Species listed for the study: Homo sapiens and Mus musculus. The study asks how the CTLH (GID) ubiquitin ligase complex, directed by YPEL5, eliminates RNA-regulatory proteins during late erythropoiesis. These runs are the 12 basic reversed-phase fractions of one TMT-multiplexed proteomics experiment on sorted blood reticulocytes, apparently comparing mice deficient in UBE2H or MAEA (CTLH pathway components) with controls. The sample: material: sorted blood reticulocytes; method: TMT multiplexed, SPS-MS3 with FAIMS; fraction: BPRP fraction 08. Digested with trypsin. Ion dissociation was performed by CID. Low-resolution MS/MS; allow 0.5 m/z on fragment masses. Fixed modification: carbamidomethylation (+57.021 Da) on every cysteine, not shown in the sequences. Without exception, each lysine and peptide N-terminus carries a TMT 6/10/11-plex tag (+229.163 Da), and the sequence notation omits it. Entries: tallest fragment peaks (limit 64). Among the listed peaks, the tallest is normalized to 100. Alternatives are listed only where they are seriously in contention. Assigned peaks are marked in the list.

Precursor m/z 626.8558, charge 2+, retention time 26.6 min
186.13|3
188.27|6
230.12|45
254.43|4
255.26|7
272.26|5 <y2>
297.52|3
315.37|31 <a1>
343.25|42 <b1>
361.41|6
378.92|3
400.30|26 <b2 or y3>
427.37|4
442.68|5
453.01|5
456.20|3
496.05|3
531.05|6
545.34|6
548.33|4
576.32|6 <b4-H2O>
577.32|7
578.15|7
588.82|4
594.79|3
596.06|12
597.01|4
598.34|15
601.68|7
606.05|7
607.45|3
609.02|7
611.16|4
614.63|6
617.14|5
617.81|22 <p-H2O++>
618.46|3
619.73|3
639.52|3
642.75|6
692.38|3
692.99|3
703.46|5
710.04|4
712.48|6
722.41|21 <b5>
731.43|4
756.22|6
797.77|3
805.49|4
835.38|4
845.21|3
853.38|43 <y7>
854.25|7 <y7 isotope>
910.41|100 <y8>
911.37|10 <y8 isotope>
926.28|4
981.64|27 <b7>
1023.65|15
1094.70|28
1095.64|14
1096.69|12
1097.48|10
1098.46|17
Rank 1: IGPPQMQPR (confidence 0.99)
Mods: only the fixed ones | Chemical formula: C52[13C]4H94N15[15N]O14S | Error: +0.8 ppm | Matched intensity: 49% | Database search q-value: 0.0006 | Precursor neutral mass: 1251.697 Da